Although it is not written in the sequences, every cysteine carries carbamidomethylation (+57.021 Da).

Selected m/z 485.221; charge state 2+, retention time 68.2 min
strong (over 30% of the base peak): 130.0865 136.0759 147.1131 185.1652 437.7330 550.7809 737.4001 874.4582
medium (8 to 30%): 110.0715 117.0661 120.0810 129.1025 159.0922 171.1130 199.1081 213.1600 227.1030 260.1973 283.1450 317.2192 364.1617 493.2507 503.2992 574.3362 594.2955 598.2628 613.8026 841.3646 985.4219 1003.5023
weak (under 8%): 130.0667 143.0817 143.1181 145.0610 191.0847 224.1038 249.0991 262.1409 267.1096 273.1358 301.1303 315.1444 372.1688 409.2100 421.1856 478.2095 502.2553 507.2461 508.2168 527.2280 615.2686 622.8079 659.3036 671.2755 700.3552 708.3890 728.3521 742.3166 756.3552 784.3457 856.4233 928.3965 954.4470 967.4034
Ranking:
  YFSYFDK (fairly high)
Explained intensity: 22%
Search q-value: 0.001
Residues the ladder does not order: Y1-F2, S3-Y4
Fragment ions: imm F (120.0810) | y1-H2O+ (129.1025) | y1-NH3+ (130.0865) | imm Y (136.0759) | y1+ (147.1131) | y2+ (262.1409) | a2+ (283.1450) | y3+ (409.2100) | y5+ (659.3036)

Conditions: This one is from Bombyx mori. Sample details: material: whole animal; time: pupa, day 3 post-pupation; stage: pupa. The proteins had been digested by trypsin. Precursors were fragmented using HCD; instrument: Orbitrap Exploris 480.